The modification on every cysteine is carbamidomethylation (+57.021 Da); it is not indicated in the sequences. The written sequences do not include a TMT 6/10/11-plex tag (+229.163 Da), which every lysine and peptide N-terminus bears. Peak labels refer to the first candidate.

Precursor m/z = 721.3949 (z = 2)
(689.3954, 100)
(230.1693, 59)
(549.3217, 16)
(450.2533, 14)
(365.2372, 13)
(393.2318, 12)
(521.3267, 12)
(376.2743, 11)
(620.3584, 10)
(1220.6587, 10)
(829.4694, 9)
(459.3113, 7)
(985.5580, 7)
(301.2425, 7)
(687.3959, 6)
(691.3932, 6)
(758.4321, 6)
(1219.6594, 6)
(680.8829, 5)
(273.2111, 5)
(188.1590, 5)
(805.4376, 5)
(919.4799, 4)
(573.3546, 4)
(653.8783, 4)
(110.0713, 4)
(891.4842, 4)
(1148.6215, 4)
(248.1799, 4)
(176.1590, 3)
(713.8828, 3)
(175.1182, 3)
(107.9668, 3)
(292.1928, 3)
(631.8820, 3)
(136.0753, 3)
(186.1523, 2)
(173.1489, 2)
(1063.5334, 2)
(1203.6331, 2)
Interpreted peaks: y1+ = 376.27; b1+ = 393.23; b2+ = 450.25; b3+ = 549.32; b4+ = 620.36; b5+ = 691.39; b6+ = 805.44; b7+ = 919.48; y2-CH4SO+ = 459.31; y3-CH4SO+ = 573.35; y4-CH4SO+ = 687.40; y5-CH4SO+ = 758.43; y6-CH4SO+ = 829.47; y8-CH4SO+ = 985.56; a1+ = 365.24; a3+ = 521.33; a7+ = 891.48; precursor-CH4SO++ = 689.40; Y immonium = 136.08; cleaved tag = 230.17
Best candidate: YGVAANNM[Oxidation]K (prob. 99%)
PTMs: oxidation on M8; Formula: C57[13C]8H106N14[15N]2O18S; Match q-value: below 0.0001; Source protein: PHD finger protein 3 (Phf3, B2RQG2); Organism: Mus musculus; Order not shown by the fragments: none

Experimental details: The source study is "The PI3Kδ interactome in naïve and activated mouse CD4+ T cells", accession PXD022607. Sample origin: Mus musculus. Experimental condition: material: CD4+ T cell blasts; extract: streptavidin affinity purification; mixed: p110δ-AviTag vs control pull-down, unstimulated vs TCR-stimulated. The digest was prepared with trypsin. Instrument: Q Exactive Plus (fragmentation by HCD).